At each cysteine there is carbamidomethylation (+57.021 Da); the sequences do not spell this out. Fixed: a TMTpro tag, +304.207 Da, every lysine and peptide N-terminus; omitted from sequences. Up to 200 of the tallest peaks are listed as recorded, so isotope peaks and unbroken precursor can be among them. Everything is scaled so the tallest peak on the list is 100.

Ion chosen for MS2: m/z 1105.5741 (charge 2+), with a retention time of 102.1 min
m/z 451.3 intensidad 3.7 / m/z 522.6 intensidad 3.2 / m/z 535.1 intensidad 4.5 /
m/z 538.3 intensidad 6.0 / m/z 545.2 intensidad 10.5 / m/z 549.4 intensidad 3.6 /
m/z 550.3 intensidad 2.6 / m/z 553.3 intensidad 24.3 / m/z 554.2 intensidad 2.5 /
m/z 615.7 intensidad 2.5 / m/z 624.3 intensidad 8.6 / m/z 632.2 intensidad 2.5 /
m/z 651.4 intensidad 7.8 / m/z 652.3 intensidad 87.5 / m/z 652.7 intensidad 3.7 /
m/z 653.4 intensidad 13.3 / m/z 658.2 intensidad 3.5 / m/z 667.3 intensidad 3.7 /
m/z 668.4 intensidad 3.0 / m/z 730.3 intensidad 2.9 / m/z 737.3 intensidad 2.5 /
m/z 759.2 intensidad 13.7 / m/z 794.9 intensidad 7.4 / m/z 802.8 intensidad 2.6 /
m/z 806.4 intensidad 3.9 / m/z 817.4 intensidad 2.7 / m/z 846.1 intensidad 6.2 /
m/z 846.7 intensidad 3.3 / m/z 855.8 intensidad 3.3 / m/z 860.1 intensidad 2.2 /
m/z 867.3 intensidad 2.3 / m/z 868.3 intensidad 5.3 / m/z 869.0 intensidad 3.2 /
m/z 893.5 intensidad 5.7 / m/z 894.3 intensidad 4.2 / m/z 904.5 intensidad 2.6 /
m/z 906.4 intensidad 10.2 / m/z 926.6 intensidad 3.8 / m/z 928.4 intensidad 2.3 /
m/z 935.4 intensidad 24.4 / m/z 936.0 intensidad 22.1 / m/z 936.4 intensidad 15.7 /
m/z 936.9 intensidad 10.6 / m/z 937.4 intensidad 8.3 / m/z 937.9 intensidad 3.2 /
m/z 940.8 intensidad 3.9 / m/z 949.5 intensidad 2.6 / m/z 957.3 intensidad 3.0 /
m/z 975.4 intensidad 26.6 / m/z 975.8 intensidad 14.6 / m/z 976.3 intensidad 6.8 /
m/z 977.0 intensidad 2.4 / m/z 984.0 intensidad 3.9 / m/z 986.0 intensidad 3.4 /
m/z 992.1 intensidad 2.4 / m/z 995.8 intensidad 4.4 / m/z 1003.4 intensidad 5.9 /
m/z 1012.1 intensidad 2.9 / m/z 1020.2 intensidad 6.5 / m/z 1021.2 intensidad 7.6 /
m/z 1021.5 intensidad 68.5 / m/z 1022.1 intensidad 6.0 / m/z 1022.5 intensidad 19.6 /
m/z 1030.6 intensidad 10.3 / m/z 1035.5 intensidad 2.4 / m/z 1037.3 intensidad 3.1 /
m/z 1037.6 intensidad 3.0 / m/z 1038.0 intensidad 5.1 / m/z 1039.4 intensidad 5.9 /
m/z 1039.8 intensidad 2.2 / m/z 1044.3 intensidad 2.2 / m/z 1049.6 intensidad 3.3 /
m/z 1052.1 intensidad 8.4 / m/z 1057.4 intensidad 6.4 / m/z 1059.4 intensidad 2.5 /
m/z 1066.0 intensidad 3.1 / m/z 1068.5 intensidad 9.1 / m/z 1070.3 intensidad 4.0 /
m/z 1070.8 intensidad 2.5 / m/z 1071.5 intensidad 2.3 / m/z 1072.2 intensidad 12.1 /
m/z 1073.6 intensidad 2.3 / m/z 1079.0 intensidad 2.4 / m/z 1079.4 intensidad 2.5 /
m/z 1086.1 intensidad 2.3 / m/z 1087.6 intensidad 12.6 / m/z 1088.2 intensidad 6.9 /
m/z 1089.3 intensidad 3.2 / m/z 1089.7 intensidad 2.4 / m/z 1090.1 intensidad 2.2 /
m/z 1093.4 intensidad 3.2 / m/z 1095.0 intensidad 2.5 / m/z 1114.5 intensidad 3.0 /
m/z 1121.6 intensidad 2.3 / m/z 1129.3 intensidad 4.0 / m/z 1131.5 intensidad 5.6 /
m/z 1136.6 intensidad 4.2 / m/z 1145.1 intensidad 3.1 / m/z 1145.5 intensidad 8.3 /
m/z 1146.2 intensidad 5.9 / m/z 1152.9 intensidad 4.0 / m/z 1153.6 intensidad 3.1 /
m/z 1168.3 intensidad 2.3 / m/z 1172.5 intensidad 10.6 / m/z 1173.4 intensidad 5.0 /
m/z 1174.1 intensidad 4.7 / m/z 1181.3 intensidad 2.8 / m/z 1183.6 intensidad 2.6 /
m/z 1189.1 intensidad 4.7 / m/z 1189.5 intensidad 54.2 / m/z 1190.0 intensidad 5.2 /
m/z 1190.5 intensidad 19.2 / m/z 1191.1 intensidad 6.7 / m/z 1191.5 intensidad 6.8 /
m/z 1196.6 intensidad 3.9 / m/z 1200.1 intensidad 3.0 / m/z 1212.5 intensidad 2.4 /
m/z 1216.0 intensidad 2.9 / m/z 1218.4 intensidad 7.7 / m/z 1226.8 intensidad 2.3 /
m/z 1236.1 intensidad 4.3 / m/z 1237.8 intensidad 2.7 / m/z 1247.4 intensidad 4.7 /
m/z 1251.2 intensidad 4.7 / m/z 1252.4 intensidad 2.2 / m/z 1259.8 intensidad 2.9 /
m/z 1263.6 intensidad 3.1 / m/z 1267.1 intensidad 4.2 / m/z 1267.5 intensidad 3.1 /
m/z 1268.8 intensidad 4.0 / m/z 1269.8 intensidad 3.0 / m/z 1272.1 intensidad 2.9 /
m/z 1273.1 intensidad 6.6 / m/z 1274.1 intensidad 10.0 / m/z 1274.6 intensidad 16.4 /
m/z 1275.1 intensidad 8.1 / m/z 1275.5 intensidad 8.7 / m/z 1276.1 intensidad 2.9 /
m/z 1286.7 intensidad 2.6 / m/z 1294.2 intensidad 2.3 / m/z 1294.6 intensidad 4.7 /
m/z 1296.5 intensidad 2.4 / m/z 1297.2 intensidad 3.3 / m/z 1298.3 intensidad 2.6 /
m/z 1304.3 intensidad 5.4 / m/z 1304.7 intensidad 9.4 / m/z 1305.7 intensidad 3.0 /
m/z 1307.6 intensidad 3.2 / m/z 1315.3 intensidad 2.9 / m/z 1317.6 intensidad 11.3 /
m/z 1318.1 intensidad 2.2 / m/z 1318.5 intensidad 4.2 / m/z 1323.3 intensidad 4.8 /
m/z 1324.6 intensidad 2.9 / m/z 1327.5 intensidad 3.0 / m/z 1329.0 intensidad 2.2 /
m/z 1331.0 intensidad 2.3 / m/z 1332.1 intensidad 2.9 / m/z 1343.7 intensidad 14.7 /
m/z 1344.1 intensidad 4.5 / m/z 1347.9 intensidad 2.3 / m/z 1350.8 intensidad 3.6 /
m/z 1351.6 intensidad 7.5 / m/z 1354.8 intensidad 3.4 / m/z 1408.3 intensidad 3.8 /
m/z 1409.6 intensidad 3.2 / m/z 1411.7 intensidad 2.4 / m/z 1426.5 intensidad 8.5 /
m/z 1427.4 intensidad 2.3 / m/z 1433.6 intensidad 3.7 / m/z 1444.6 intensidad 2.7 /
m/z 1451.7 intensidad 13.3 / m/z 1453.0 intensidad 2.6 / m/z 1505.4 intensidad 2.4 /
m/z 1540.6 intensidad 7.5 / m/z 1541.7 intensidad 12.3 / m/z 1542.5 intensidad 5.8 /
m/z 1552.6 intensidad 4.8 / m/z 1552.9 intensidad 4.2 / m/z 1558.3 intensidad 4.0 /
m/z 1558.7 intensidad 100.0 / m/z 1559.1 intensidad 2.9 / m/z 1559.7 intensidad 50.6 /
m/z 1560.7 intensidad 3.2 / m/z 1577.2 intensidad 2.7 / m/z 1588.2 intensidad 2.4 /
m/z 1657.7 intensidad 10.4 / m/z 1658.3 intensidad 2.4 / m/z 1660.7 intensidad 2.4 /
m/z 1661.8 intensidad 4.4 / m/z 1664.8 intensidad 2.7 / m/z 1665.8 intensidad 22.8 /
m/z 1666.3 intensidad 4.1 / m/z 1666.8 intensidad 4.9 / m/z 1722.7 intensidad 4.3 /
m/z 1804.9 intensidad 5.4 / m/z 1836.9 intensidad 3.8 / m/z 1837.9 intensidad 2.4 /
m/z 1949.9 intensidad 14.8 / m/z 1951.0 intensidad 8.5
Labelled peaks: 545.2 is y5, 658.2 is y6, 759.2 is y7, 906.4 is y8, 1035.5 is y9, 1189.5 is y11, 1317.6 is y12, 1558.7 is y15, 1657.7 is y16, 1804.9 is y17, 553.3 is b2, 652.3 is b3, 806.4 is b5, 893.5 is b6, 1021.5 is b7, 1304.7 is b10, 1451.7 is b11, 1665.8 is b13, 1836.9 is b15, 1949.9 is b16, 1172.5 is y11-NH3, 1444.6 is y14-NH3, 1540.6 is y15-H2O, 1541.7 is y15-NH3, 1286.7 is b10-H2O, 624.3 is a3, 554.2 is b2 13C, 1173.4 is y11-NH3 13C, 1305.7 is b10 13C, 1542.5 is y15-NH3 13C, 1837.9 is b15 13C, 1951.0 is b16 13C
Proposed peptides:
- TFVPGSQPGEFTLGNIQN	99%
Chemical formula: C93[13C]7H153N23[15N]2O31
Calculated mass: 2209.1340 Da
Explained intensity: 38%
Termini: one end was not made by the enzyme
Order taken from the database: P4-G5, P8-G9, G14-N15, Q17-N18

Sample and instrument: Source species: Macaca mulatta. The digest was prepared with trypsin. Spectrometer: Orbitrap Fusion. MS2 resolution: low (0.5 m/z tolerance).